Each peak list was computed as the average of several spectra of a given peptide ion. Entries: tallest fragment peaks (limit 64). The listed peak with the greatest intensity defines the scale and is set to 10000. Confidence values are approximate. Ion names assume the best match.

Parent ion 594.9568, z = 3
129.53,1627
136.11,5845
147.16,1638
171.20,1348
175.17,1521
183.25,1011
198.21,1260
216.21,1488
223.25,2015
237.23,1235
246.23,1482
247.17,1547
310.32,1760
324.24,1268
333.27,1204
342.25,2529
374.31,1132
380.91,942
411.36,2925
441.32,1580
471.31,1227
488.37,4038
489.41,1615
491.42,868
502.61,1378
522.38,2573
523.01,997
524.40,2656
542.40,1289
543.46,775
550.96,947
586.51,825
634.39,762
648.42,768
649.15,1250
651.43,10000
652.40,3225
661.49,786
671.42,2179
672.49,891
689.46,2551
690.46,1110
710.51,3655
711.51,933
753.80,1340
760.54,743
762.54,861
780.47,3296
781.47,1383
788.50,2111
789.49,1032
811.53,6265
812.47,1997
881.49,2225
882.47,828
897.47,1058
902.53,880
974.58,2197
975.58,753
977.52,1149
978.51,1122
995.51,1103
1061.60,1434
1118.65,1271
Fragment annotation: y1 +R = 175.17 | y2 +A = 246.23 | y3 +Q = 374.31 | y4 +N = 488.37 | y5 +Y = 651.43 | y6 +E = 780.47 | y7 +T = 881.49 | y8 +N = 995.51 | b3 +GFH = 342.25 | b5 +VT = 542.40 | b6 +F = 689.46 | b7 +V = 788.50 | b8 +N = 902.53 | b9++ +T = 502.61 | b11++ +EY = 648.42 | y4-NH3 = 471.31 | y5-NH3 = 634.39 | y8-H2O = 977.52 | b3-H2O = 324.24 | b5-H2O = 524.40 | b6-H2O = 671.42 | a6 = 661.49 | b4 or y7++ = 441.32 | immonium Y = 136.11 | y4 isotope = 489.41 | y5 isotope = 652.40 | b6-H2O isotope = 672.49 | b6 isotope = 690.46 | y6 isotope = 781.47 | b7 isotope = 789.49 | y7 isotope = 882.47
Peptide call: GFHVTFVNTEYNQAR
Posterior probability: 99%
Next best: n/a
Formula: C80H115N23O24; Matched intensity: 55%

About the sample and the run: The sample was sourced from Zea mays. Precursor fragmentation: HCD. Fragment m/z values are accurate only to about 0.5.